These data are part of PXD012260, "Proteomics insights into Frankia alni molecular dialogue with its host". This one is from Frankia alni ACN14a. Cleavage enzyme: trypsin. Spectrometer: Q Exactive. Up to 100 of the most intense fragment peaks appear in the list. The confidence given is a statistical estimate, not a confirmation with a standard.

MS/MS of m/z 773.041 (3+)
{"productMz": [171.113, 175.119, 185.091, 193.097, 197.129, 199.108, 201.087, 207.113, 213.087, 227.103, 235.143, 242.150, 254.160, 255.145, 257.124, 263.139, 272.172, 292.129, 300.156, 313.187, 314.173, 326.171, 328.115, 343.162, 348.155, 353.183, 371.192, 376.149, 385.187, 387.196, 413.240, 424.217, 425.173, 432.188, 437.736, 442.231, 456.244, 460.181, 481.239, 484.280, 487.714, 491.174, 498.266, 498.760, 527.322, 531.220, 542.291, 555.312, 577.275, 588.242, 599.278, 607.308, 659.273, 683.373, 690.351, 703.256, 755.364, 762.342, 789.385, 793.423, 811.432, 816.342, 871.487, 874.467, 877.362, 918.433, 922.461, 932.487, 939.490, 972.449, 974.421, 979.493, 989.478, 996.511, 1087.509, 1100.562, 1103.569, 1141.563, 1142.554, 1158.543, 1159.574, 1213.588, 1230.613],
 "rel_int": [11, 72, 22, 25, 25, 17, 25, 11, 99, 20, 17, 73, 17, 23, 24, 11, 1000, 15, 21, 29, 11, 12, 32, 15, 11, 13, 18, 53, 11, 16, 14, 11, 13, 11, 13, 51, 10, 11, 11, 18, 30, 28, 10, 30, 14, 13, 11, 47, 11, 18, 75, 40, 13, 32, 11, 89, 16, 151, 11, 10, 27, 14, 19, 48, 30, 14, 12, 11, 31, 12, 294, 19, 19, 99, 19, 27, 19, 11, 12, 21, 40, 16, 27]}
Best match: AAVAELQQQGYALPDYPDDPR (prob. 99%)
Mods: none; Elemental formula: C102H153N27O35; Monoisotopic mass: 2316.1022 Da; Explained intensity: 82%; Backbone bonds with an ion: 17 of 20; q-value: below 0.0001; Protein match: Isocitrate dehydrogenase [NADP] (icd, Q0RKL6); Protein positions: 95-115; Precursor neutral mass: 2316.101 Da; Stretches of unproven order: A1-V3, P17-D18
Marked peaks: y2 = 272.172 | y8 = 974.421 | y6 = 762.342 | PD internal = 213.087 | b10 = 996.511 | PDYPDD internal = 703.256 | y5 = 599.278 | b3 = 242.150 | y1 = 175.119 | PDY internal = 376.149 | b5 = 442.231 | b6 = 555.312 | b11 = 1159.574 | b7 = 683.373 | PDD internal = 328.115 | b9 = 939.490 | y8^2+ = 487.714 | y7 = 877.362 | b4 = 313.187 | DYPD internal = 491.174 | b12 = 1230.613 | b8 = 811.432 | AE internal = 201.087 | QQ internal = 257.124 | y2-17 = 255.145 | PD-28 internal = 185.091 | y10 = 1158.543 | VAE internal = 300.156 | b10-17 = 979.493 | y9 = 1087.509 | ELQ internal = 371.192 | y2-18 = 254.160 | b12-17 = 1213.588 | y3 = 387.196 | GYA internal = 292.129 | VAEL internal = 413.240 | a6 = 527.322 | ELQ-18 internal = 353.183 | b11-17 = 1142.554 | b9-17 = 922.461 | LPD internal = 326.171 | AEL internal = 314.173 | b5-18 = 424.217 | AV internal = 171.113 | b11-18 = 1141.563 | b8-18 = 793.423 | LQQQ internal = 498.266
Apparently also in the isolation window: VYEAIVKGENIPEPGIPESFK/3 at m/z 772.74, with b2 = 263.139 | y5 = 607.308 | y8 = 874.467 | y10 = 1100.562 | b10 = 1103.569